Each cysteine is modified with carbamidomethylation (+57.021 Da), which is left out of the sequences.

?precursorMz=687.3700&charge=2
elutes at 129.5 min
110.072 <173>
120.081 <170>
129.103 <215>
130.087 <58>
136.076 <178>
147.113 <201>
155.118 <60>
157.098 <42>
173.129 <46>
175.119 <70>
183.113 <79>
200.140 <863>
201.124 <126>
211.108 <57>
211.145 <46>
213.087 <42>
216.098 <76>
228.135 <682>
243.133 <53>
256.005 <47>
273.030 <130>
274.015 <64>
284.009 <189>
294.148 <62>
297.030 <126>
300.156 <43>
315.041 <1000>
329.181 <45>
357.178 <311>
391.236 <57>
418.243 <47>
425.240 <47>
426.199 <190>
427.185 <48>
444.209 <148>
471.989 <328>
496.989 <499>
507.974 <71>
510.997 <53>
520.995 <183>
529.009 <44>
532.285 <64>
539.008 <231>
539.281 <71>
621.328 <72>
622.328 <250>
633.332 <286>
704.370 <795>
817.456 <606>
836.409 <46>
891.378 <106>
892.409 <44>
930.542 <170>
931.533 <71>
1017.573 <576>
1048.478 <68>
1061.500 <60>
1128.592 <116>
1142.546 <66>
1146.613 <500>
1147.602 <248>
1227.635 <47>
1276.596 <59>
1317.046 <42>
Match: NLESLLATNRDK
Conf.: good, 90%
Molecular formula: C57H100N18O21
Calculated monoisotopic mass: 1372.7310 Da
Cleavages seen: 9 of 11
Species: Homo sapiens
Marked peaks: 200.140 a(2), 704.370 y(6), 228.135 b(2), 817.456 y(7), 1017.573 y(9), 1146.613 y(10), 357.178 b(3), 633.332 y(5), 129.103 y(1)-H2O, 147.113 y(1), 426.199 b(4)-H2O, 930.542 y(8), 444.209 b(4), 201.124 int SL, 183.113 int SL-H2O, 216.098 int TN, 539.281 b(5)-H2O, 532.285 y(4), 130.087 y(1)-NH3, 211.108 b(2)-NH3, 243.133 int LE, 427.185 b(4)-NH3, 1227.635 b(11), 418.243 y(3), 173.129 int SL-CO, 329.181 a(3)

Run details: The sample comes from Homo sapiens. Experimental condition: strain: HEK293T; material: cells; method: Q Exactive, data-dependent MS/MS. The digesting enzyme was trypsin. For these spectra the fragmentation method was HCD.